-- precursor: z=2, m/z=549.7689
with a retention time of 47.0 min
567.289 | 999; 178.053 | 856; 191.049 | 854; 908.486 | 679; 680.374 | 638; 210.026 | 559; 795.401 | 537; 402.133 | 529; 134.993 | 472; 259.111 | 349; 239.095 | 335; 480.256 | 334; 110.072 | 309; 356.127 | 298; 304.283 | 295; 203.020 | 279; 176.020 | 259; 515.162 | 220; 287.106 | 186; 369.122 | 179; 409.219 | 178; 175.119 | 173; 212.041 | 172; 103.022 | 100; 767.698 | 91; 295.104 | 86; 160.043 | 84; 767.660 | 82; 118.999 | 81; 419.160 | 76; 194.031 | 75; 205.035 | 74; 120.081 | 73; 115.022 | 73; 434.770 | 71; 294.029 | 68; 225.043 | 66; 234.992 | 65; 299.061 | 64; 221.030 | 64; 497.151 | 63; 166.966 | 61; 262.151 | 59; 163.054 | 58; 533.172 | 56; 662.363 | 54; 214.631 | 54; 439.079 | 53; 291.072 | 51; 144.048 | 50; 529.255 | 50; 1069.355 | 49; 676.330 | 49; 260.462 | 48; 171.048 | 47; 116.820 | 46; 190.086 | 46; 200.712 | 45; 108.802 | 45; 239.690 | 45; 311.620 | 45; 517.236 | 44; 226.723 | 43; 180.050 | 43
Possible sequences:
1. (carb)-M(ox)IDLSAFSR - very high, 99%
Mods: carbamylation on the N-terminus and oxidation on M1
Theoretical neutral mass: 1097.5175 Da
Error: +5.2 ppm
Matched intensity: 39%
Taxon: Homo sapiens
Observed mass: 1097.523 Da
Marked peaks: 567.289 = y5; 191.049 = b1; 908.486 = y8; 680.374 = y6; 795.401 = y7; 480.256 = y4; 409.219 = y3; 175.119 = y1; 419.160 = b3; 120.081 = immonium F; 262.151 = y2; 163.054 = a1; 662.363 = y6-H2O

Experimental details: Source organism: Homo sapiens. Recorded for this sample: strain: U2OS; material: cells; method: Q Exactive HF; fraction: F5. The peptides come from proteins digested with trypsin. Spectra were acquired by HCD fragmentation.